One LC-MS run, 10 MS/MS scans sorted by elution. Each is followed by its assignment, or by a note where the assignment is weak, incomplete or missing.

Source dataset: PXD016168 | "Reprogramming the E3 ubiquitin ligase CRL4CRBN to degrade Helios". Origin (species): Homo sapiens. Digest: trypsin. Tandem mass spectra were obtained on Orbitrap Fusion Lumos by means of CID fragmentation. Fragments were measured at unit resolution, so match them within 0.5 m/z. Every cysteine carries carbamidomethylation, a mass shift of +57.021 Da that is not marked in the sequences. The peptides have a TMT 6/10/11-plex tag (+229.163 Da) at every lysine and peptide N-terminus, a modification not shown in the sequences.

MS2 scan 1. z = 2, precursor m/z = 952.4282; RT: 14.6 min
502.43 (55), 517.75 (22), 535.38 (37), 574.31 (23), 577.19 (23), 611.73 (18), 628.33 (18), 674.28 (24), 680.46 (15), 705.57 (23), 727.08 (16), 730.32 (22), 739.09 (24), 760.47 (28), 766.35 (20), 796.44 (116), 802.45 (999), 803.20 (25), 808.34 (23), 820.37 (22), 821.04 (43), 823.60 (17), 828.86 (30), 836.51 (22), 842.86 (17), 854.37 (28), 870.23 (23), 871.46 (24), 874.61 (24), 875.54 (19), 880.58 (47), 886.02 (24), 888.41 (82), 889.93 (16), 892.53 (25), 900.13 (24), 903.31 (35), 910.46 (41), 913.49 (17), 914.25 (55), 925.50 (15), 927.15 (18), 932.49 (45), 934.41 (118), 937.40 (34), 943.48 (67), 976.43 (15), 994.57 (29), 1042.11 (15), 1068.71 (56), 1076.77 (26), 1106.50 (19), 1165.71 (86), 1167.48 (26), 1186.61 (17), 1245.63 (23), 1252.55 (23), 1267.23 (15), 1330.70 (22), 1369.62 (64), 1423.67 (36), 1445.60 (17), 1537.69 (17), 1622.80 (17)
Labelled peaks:
994.57,y13
1252.55,y17
910.46,b10
1165.71,b13 +PSA
892.53,b10-H2O
1076.77,b12-H2O
943.48,precursor-H2O++
Best candidate: HGGGGGGGSGPSAGSGGGGFGGS (prob. 90%)

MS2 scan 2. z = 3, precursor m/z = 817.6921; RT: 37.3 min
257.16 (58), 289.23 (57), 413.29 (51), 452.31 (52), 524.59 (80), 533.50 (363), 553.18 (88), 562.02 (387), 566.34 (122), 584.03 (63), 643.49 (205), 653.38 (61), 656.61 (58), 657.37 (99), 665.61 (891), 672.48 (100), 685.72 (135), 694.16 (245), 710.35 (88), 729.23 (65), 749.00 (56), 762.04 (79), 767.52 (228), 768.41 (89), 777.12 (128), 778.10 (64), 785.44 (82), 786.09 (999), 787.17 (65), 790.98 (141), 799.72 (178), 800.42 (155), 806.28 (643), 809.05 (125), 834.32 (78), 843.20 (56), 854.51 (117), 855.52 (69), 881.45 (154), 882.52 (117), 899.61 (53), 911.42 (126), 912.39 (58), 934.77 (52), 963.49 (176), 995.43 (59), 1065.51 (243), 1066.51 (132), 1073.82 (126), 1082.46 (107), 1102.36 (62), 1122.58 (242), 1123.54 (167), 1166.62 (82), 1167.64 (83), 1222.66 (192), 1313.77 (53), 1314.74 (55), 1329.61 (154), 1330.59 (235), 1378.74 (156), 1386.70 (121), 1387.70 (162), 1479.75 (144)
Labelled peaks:
289.23,y3 +GGR
452.31,y4 +Y
566.34,y6 +GG
653.38,y7 +S
710.35,y8 +G
767.52,y9 +G
854.51,y10 +S
911.42,y11 +G
1065.51,y13 +PG
533.50,y13++
1122.58,y14 +G
562.02,y14++
643.49,y15++ +Y
786.09,y19++
881.45,b6
995.43,b8 +GG
1166.62,b10 +GN
1329.61,b11 +Y
665.61,b11++
1386.70,b12 +G
694.16,b12++
799.72,b15++ +PGG
843.20,b16++ +S
777.12,y19-H2O++
762.04,b14-H2O++
768.41,y9 isotope
855.52,y10 isotope
912.39,y11 isotope
1066.51,y13 isotope
1123.54,y14 isotope
Best candidate: NM(diox)GGPYGGGNYGPGGSGGSGGYGGR (prob. 80%)

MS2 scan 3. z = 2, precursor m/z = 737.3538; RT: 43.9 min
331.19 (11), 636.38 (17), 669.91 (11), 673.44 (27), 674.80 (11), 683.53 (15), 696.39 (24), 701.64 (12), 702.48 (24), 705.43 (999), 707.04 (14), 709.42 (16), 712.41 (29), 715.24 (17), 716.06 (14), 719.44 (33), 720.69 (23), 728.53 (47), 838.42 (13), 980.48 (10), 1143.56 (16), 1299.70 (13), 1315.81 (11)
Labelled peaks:
1299.70,b9
728.53,precursor-H2O++
Best candidate: TYGWTANM(ox)ER (prob. 90%)

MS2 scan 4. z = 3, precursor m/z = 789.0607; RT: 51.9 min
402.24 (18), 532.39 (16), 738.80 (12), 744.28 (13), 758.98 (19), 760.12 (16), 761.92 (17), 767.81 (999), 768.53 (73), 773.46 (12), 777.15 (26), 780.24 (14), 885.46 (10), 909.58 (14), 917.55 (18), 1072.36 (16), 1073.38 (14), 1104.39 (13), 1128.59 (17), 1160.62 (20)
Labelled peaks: no assignments
Best candidate: GNM(ox)PQR(me2)GGGGGGSGGIGYPYPR (prob. 30%)

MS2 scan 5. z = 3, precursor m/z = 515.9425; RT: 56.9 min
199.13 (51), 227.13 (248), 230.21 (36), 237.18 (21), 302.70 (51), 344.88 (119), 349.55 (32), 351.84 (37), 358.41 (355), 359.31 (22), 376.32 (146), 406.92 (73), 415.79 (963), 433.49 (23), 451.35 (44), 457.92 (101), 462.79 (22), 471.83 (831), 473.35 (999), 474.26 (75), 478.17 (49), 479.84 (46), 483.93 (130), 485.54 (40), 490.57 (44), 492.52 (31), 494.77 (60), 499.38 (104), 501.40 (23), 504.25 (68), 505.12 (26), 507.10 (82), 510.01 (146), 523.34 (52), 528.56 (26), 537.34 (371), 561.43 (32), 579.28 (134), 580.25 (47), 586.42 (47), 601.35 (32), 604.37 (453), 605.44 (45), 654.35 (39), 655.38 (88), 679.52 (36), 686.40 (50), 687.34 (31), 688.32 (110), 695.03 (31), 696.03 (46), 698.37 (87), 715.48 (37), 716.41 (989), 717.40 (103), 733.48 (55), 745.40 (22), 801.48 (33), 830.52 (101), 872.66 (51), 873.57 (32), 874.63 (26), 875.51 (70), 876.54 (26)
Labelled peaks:
376.32,y1 +K
473.35,y2 +P
604.37,y3 +M
733.48,y4 +Q(deam)
830.52,y5 +P
415.79,y5++
601.35,y8++ +FSH
579.28,b3 +DFS
716.41,b4 +H
471.83,b6++ +PQ(deam)
537.34,b7++ +M
698.37,b4-H2O
510.01,precursor-H2O+++
580.25,b3 isotope
605.44,y3 isotope
717.40,b4 isotope
Best candidate: DFSHPQ(deam)MPK (prob. 99%)

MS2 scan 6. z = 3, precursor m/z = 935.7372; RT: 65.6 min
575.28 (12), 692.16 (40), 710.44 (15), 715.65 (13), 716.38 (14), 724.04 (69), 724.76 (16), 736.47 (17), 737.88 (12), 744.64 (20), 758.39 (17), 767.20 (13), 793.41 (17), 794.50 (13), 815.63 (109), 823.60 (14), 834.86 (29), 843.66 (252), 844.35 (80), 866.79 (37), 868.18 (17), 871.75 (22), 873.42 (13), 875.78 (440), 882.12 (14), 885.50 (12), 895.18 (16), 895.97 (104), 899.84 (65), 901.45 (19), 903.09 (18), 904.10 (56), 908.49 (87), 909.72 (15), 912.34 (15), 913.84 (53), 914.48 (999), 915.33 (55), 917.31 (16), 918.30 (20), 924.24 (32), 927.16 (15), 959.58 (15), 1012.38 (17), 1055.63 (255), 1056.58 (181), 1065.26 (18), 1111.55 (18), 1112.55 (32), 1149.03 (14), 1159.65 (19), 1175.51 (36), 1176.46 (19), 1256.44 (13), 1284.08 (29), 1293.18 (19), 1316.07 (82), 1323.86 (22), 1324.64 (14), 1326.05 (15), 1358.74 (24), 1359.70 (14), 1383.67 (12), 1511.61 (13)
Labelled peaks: no assignments
Best candidate: no reliable match

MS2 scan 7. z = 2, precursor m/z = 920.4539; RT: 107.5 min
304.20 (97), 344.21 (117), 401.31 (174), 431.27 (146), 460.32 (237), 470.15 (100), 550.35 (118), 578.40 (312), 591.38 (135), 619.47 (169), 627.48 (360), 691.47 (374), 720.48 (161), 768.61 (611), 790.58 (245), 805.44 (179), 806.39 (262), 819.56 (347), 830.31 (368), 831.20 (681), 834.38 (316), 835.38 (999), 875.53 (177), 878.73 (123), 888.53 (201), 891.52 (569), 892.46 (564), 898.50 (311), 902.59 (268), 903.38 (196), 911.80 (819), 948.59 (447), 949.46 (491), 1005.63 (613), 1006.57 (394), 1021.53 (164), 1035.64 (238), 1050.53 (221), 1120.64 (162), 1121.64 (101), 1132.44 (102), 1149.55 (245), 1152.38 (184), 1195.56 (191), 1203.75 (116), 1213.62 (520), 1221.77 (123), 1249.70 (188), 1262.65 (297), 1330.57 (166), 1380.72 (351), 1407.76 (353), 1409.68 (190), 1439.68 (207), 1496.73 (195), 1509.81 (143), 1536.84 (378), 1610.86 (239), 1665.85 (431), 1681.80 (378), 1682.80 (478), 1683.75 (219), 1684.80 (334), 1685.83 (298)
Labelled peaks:
401.31,y3 +ILR
627.48,y5 +PE
790.58,y6 +Y
891.52,y7 +T
1006.57,y8 +N(deam)
1121.64,y9 +D
1249.70,y10 +Q
1380.72,y11 +M
1509.81,y12 +E
460.32,b2 +TE
591.38,b3 +M
834.38,b5 +QD
949.46,b6 +N(deam)
1050.53,b7 +T
1213.62,b8 +Y
1439.68,b10 +PE
1665.85,b12 +IL
1195.56,b8-H2O
806.39,a5
911.80,precursor-H2O++
Best candidate: TEMQDN(deam)TYPEILR (prob. 60%) or TEMQ(deam)DNTYPEILR (prob. 35%)

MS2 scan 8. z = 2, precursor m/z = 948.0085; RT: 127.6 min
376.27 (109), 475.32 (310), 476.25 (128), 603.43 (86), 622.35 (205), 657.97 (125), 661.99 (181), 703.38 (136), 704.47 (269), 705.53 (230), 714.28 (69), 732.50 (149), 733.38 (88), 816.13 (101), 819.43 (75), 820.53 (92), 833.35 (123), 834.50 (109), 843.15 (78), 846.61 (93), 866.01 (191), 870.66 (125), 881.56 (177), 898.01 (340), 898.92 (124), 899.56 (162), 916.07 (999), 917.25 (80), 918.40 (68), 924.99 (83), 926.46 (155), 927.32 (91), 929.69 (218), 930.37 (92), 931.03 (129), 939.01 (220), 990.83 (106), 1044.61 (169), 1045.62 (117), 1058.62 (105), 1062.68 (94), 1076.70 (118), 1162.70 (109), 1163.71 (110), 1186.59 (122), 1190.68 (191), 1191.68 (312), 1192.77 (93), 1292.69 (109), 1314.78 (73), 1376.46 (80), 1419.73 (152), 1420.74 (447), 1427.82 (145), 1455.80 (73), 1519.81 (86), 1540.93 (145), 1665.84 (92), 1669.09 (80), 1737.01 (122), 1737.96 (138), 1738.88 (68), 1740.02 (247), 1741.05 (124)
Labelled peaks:
1192.77,y11
703.38,b4
929.69,b6 +LI
1058.62,b7 +E
1186.59,b8 +Q
1314.78,b10 +GA
1427.82,b11 +L
1540.93,b12 +L
1669.09,b13 +Q
1740.02,b14 +A
819.43,y8-H2O
820.53,y8-NH3
1519.81,y14-NH3
939.01,precursor-H2O++
1741.05,b14 isotope
Best candidate: ETQDLIEQGALLQAH (prob. 99%)

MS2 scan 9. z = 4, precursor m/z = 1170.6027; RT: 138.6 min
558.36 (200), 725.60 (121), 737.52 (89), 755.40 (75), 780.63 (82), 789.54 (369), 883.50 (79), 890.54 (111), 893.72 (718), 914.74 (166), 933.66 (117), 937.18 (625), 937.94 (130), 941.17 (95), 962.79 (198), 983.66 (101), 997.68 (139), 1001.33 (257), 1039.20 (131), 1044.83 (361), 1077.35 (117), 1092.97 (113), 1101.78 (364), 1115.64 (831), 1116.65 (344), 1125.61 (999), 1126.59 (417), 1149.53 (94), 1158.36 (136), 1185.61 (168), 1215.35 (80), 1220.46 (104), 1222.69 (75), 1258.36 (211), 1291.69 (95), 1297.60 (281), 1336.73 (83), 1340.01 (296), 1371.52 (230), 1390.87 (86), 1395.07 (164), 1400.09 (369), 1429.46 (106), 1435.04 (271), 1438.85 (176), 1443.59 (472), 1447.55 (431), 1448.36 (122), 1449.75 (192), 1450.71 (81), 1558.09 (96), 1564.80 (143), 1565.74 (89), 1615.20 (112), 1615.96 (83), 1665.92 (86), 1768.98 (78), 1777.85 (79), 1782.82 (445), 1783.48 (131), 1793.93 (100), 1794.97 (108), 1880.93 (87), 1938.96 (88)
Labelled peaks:
789.54,y5
890.54,y6 +T
1115.64,y8 +PQ
558.36,y8++
780.63,y10++ +SK
893.72,y12++ +PE
937.18,y13++ +S
1001.33,y14++ +Q
1044.83,y15++ +S
1101.78,y16++ +N
1158.36,y17++ +L
1258.36,y19++ +SL
1371.52,y21++ +PE
914.74,y21+++
1400.09,y22++ +G
933.66,y22+++
1443.59,y23++ +S
962.79,y23+++
1558.09,y25++ +TQ
1039.20,y25+++
1615.20,y26++ +D
1077.35,y26+++
1777.85,y29++ +PNL
1185.61,y29+++
755.40,b4
883.50,b5 +Q
997.68,b6 +N
1125.61,b7 +Q
1222.69,b8 +P
1336.73,b9 +N
1449.75,b10 +L
725.60,b10++
1564.80,b11 +D
1665.92,b12 +T
1793.93,b13 +Q
1880.93,b14 +S
941.17,b14++
1340.01,b22++
1447.55,b24++ +QS
1782.82,b28++
1390.87,y22-H2O++
1116.65,y8 isotope
1126.59,b7 isotope
1450.71,b10 isotope
1565.74,b11 isotope
1794.97,b13 isotope
Best candidate: FYSQQNQPNLDTQSGPESLLNSQSPESKPQTPSQTK as its M+1 isotope (prob. 40%) or FYSQQNQPNLDTQSGPESLLN(deam)SQSPESKPQTPSQTK (prob. 20%) or FYSQQNQPNLDTQ(deam)SGPESLLNSQSPESKPQTPSQTK (prob. 10%)

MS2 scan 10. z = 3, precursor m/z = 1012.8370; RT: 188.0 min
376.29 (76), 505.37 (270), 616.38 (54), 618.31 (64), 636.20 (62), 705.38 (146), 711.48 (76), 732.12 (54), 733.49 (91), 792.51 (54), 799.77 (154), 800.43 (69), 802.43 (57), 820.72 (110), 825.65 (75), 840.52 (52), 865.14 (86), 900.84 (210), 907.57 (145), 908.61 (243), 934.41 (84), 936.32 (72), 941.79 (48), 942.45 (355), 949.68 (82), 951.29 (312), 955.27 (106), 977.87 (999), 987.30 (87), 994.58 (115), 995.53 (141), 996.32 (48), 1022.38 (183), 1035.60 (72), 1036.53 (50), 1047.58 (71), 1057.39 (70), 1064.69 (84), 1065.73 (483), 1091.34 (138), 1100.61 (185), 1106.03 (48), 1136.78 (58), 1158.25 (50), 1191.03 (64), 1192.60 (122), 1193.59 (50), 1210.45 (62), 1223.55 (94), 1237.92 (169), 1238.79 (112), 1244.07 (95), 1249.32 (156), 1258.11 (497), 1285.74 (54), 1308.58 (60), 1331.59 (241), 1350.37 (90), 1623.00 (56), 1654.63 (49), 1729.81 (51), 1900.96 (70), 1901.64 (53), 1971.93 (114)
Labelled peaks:
376.29,y1 +K
505.37,y2 +E
618.31,y3 +L
705.38,y4 +S
820.72,y5 +S(fo)
907.57,y6 +S
994.58,y7 +S
1237.92,y10 +TAA
1308.58,y11 +A
987.30,y16++
949.68,b6
1064.69,b7 +D
799.77,b11++
865.14,b12++ +M
900.84,b13++ +A
1900.96,b14 +T
951.29,b14++
1971.93,b15 +A
1022.38,b16++ +A
1210.45,b20++
1331.59,b22++ +LE
802.43,y5-H2O
711.48,y12-H2O++
1035.60,y17-H2O++
977.87,b15-H2O++
1065.73,y8 or b17++
1238.79,y10 isotope
Best candidate: LCYVALDFEQEMATAASSS(fo)SLEK (prob. 40%) or LCYVALDFEQEMATAASS(fo)SSLEK (prob. 25%) or LCYVALDFEQEMATAASSSS(fo)LEK (prob. 20%)